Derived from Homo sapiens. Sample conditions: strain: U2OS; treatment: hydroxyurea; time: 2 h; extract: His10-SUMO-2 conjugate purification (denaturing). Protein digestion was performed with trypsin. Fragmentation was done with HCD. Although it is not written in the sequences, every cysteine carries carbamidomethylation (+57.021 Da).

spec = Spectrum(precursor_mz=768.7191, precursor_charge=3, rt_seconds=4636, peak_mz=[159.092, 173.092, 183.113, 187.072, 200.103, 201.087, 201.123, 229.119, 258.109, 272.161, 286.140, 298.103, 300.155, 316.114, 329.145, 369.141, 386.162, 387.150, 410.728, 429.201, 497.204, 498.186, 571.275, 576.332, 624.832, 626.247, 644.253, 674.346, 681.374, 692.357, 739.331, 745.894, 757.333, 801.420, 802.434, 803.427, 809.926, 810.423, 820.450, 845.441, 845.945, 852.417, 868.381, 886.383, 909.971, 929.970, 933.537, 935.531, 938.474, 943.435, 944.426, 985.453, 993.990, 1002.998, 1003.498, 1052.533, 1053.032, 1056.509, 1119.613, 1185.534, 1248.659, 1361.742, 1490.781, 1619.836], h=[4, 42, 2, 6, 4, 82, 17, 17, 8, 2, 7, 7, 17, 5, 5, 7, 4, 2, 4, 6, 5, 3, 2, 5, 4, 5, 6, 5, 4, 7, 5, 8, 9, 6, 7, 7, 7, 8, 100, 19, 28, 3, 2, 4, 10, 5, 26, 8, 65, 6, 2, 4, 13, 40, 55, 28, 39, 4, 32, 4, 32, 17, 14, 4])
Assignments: 820.450 (y6), 201.087 (b2), 938.474 (y15²⁺), 1003.498 (y16²⁺ isotope), 173.092 (a2), 1002.998 (y16²⁺), 1053.032 (y17²⁺ isotope), 1248.659 (y9), 1119.613 (y8), 845.945 (y13²⁺ isotope), 1052.533 (y17²⁺), 933.537 (y7), 845.441 (y13²⁺), 201.123 (internal-EV-CO), 300.155 (b3), 229.119 (internal-EV), 1361.742 (y10), 1490.781 (y11), 993.990 (y16-H2O²⁺), 909.971 (y14²⁺), 810.423 (y12²⁺ isotope), 745.894 (y11²⁺), 258.109 (internal-QE), 298.103 (internal-EGE-H2O), 809.926 (y12²⁺), 286.140 (internal-VEG), 803.427 (y6-NH3), 187.072 (internal-EG), 429.201 (b4), 801.420 (y12-NH3²⁺), 674.346 (internal-PFRCI), 329.145 (internal-EAQ), 929.970 (y15-NH3²⁺), 576.332 (y4), 316.114 (internal-EGE), 624.832 (y9²⁺), 1185.534 (b11), 159.092 (immonium W), 410.728 (y6²⁺), 200.103 (internal-AQ), 681.374 (y10²⁺), 272.161 (a3), 387.150 (internal-EGEA)
Peptide call: AEVEGEAQEIEWLPFRCIK [99%]
Modified residues: only the fixed ones
Elemental formula: C103H158N26O32S
Theoretical neutral mass: 2303.1256 Da
Mass error: +4.3 ppm
Share of listed intensity explained: 89%
Bond coverage: 13 of 18
Source protein: Zinc finger protein 462 (ZNF462, Q96JM2)
Taxon: Homo sapiens
Residues whose order the peaks leave open: A1-E2, P14-F15, R16-K19